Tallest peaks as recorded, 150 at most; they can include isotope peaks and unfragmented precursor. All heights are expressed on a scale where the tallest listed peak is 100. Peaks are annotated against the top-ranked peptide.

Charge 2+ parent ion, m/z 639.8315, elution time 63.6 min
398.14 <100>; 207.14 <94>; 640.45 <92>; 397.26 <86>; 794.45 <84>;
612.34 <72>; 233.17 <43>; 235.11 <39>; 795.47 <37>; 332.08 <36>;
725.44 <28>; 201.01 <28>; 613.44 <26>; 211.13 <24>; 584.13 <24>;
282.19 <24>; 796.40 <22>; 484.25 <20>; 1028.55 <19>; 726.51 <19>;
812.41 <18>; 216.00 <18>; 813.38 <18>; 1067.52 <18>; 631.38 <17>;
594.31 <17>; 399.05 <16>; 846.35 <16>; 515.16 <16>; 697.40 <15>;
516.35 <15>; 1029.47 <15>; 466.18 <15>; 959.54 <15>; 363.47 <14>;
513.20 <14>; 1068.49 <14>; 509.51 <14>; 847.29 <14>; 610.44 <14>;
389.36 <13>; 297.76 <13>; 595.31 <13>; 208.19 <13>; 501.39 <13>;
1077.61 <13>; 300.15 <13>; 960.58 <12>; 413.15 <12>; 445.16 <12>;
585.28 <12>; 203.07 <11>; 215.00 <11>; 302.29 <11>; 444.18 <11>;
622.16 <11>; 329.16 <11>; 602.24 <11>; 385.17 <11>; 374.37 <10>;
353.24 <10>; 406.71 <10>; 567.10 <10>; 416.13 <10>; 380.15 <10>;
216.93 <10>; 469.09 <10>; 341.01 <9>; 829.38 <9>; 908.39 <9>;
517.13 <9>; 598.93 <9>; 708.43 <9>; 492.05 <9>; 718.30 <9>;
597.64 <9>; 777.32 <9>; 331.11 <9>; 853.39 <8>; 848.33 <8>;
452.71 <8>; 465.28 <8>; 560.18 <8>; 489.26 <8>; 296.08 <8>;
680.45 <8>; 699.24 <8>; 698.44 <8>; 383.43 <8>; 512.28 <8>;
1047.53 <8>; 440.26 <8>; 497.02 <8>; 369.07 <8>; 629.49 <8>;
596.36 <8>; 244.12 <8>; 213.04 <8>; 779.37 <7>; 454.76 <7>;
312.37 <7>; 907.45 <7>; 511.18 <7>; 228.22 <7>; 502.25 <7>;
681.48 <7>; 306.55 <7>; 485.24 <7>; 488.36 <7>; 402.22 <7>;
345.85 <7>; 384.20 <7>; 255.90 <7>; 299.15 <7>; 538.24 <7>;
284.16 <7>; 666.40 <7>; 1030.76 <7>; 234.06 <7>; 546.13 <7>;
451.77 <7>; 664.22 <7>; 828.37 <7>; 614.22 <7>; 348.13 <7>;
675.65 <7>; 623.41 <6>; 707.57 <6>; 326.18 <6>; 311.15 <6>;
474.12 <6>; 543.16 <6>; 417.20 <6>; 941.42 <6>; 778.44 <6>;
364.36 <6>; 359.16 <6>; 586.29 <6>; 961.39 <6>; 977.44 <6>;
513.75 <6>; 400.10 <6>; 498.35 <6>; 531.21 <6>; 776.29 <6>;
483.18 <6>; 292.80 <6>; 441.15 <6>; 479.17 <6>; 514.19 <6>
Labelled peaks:
| m/z | ion |
|---|---|
| 233.17 | y(2)+ |
| 235.11 | b(2)+ |
| 332.08 | b(3)+ |
| 445.16 | b(4)+ |
| 718.30 | b(7)+ |
| 846.35 | b(8)+ |
| 959.54 | b(9)+ |
| 498.35 | b(5)-H2O+ |
| 828.37 | b(8)-H2O+ |
| 829.38 | b(8)-NH3+ |
| 941.42 | b(9)-H2O+ |
| 1028.55 | b(10)-H2O+ |
| 207.14 | a(2)+ |
| 488.36 | a(5)+ |
Candidate: AYPLADSQLSIT
Reliability: 0.99
Runners-up: nothing close
Mods: none
Monoisotopic mass: 1277.6503 Da
Share of listed intensity explained: 15%
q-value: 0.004
Precursor neutral mass: 1277.648 Da
Cleavage: one end was not made by the enzyme
Stretches of unproven order: A1-Y2, A5-S7, I11-T12

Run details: Origin (species): Arabidopsis thaliana. Recorded for this sample: genotype: DCS5 overexpression (YFP tag); treatment: immunoprecipitation bait DCS5 (YFP tag). Digestion enzyme: trypsin. Instrument: Orbitrap Fusion (fragmentation by HCD). Fragments were measured at unit resolution, so match them within 0.5 m/z.